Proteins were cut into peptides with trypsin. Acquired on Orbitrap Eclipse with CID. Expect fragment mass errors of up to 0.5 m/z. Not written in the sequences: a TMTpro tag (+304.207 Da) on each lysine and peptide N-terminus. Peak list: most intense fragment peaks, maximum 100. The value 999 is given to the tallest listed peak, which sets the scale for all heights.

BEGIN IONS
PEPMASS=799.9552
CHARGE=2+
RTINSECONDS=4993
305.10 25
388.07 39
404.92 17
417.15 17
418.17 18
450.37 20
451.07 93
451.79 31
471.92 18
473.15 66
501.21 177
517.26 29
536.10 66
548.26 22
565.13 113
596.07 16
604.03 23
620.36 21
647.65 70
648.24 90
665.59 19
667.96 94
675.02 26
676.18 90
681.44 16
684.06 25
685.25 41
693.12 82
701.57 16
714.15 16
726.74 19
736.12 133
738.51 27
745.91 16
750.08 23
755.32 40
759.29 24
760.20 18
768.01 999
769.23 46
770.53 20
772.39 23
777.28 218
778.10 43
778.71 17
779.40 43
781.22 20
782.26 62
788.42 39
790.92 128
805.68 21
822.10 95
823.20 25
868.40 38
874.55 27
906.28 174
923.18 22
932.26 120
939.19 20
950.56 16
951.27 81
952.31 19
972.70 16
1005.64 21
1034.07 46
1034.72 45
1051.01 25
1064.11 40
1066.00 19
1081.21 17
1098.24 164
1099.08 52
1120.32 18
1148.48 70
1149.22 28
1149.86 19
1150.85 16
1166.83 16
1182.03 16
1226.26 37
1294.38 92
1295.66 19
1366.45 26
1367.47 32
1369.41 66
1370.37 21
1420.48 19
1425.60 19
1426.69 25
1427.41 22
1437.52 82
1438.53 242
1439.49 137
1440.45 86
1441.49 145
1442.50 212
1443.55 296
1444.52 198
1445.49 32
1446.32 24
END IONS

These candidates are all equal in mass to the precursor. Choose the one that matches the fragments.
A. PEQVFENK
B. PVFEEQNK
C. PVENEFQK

B; PVFEEQNK.

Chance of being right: 99%
Annotation: 777.28 b4 | 501.21 b2 | 906.28 b5 | 1098.24 y6 | 790.92 parent-H2O++ | 565.13 y2 | 451.07 y1 | 676.18 y3-NH3 | 648.24 b3 | 693.12 y3 | 951.27 y5 | 1148.48 b7 | 473.15 a2 | 1099.08 y6 M+1 | 778.10 b4 M+1 | 759.29 b4-H2O | 952.31 y5 M+1